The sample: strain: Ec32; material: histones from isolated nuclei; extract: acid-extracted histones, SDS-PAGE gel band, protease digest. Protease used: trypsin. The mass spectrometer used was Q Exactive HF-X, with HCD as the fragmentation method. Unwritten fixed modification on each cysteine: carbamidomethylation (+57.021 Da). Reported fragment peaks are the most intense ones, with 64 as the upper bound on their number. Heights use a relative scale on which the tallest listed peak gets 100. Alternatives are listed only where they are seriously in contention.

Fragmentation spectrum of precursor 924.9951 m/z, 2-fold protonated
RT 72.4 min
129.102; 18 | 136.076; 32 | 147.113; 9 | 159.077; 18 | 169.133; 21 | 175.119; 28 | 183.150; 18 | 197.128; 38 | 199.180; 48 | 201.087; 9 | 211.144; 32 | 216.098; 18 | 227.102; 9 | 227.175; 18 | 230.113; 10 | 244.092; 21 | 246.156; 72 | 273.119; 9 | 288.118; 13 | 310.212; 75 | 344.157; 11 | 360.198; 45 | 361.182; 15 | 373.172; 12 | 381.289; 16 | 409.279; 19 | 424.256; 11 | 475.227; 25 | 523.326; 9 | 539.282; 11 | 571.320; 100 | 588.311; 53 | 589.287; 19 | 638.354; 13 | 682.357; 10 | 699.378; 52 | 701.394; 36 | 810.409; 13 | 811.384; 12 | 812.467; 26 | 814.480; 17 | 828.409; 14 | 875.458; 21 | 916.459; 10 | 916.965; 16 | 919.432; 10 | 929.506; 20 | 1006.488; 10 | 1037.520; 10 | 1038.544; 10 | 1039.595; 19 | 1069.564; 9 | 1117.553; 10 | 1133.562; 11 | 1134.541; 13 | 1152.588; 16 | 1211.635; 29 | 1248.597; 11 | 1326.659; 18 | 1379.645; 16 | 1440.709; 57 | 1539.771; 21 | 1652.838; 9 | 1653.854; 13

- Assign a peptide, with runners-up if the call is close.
  1. VPLVNDGDNLIQPIDAR: 99%

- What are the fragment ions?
  y_1 175.119 | y_2 246.156 | y_3 361.182 | y_5 571.320 | y_6 699.378 | y_7 812.467 | y_9 1039.595 | y_11 1211.635 | y_12 1326.659 | y_13 1440.709 | y_14 1539.771 | y_15 1652.838 | y_16^2+ 875.458 | b_2 197.128 | b_3 310.212 | b_4 409.279 | b_5 523.326 | b_6 638.354 | b_8 810.409 | b_10 1037.520 | y_3-NH3 344.157 | y_6-NH3 682.357 | a_2 169.133 | a_4 381.289 | int(PL-CO) 183.150 | int(LI-CO) 199.180 | int(PL) 211.144 | int(LI) 227.175 | int(PLVN) 424.256 | int(PLVND) 539.282 | y_15 isotope 1653.854

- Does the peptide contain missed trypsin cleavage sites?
  The peptide contains none.